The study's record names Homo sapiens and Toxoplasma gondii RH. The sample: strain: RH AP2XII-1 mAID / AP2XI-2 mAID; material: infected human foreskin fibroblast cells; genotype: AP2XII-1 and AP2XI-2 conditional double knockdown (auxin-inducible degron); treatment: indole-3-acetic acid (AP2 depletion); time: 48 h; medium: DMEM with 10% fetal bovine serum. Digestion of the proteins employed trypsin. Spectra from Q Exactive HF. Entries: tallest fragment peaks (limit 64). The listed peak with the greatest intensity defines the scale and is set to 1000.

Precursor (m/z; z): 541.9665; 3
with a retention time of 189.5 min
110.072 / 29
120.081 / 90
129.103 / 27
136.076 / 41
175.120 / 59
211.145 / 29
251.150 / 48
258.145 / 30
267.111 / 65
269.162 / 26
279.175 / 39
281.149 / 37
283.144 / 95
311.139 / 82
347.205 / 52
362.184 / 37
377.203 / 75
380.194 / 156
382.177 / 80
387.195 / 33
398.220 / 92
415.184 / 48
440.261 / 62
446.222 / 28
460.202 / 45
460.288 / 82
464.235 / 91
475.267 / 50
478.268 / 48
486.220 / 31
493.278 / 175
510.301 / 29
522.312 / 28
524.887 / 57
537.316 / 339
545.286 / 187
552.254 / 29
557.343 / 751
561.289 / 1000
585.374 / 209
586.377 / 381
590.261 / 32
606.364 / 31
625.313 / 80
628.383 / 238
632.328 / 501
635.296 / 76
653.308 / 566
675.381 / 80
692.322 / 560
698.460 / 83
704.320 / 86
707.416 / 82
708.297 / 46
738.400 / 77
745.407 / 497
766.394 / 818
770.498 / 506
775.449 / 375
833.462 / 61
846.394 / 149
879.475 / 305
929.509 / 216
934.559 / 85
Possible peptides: {"EHLLC(+57.02)LLLAPSTEK": "99%"}
Modified residues: carbamidomethylation on C5
Theoretical neutral mass: 1622.8702 Da
Error: +4.6 ppm
Bonds covered: 10 of 13
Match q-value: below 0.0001
Source protein: Importin-alpha re-exporter, putative (BN1205_056990, A0A125YW03)
Taxon: Toxoplasma gondii
Precursor neutral mass: 1622.878 Da
Assigned peaks: 110.07: imm(H); 129.10: y1-H2O+; 251.15: int. HL; 258.15: y2-H2O+; 267.11: b2+; 281.15: y5++; 362.18: b3-H2O+; 377.20: y3+; 380.19: b3+; 415.18: int. PSTE; 446.22: y4-H2O+; 464.24: y4+; 475.27: b4-H2O+; 493.28: b4+; 561.29: y5+; 625.31: a5+; 632.33: y6+; 635.30: b5-H2O+; 653.31: b5+; 738.40: a6+; 745.41: y7+; 766.39: b6+; 879.48: b7+